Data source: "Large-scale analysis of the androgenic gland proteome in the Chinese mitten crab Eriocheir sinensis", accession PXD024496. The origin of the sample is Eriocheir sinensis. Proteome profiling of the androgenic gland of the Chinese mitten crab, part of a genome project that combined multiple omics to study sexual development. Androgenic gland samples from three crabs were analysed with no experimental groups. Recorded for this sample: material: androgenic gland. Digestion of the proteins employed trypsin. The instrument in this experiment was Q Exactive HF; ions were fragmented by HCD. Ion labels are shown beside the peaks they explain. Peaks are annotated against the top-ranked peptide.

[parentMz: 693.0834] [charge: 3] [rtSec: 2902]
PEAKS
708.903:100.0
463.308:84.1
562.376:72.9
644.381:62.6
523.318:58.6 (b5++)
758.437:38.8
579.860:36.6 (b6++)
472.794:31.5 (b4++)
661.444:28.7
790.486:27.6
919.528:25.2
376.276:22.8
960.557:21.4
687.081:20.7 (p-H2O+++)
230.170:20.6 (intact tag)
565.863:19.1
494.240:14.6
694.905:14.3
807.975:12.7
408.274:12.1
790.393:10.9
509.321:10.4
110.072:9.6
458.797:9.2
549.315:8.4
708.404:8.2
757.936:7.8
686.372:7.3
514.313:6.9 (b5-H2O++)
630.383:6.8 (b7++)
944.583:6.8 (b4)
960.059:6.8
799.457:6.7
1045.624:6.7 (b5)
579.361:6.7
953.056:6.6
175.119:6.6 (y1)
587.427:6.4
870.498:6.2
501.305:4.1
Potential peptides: {"(tmt)-EN(deam)K(tmt)ITITNDK(tmt)GR": "25%"}